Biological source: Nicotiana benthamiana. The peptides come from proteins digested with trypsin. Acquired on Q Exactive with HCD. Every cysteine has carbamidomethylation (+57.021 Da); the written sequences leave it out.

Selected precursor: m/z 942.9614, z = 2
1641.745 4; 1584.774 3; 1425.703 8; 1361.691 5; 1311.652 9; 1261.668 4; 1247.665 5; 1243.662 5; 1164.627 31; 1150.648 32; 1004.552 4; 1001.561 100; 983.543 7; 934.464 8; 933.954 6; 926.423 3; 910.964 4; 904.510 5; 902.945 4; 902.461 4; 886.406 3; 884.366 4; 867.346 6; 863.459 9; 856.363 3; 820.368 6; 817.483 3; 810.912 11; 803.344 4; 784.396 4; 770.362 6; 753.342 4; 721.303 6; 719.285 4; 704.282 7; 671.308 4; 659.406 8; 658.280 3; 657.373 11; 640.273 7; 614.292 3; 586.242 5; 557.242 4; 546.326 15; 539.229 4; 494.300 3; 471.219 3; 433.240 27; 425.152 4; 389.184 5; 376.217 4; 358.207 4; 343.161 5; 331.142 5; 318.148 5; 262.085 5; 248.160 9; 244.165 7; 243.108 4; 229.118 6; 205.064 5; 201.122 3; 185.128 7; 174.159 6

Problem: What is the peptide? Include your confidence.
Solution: LGMGTNM[Oxidation]YPSSALLGQTK, probable, 95%

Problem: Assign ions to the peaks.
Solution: 1001.561 = y10 | 1164.627 = y11 | 433.240 = y4 | 546.326 = y5 | 248.160 = y2 | 1311.652 = y12 | 934.464 = p-NH3^2+ | 1425.703 = y13 | 659.406 = y6 | 704.282 = b7-NH3 | 185.128 = int(AL) | 983.543 = y10-H2O | 820.368 = b8-CH4SO | 867.346 = b8-NH3 | 721.303 = b7 | 933.954 = p-H2O^2+ | 904.510 = y9 | 1247.665 = y12-CH4SO | 262.085 = int(NM[Oxidation]) | 343.161 = int(PSSA) | 376.217 = y3 | 358.207 = y3-H2O | 910.964 = p-CH4SO^2+ | 557.242 = b6-NH3 | 884.366 = b8 | 425.152 = int(NM[Oxidation]Y) | 856.363 = a8 | 817.483 = y8 | 886.406 = y17^2+

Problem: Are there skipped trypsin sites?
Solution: Zero.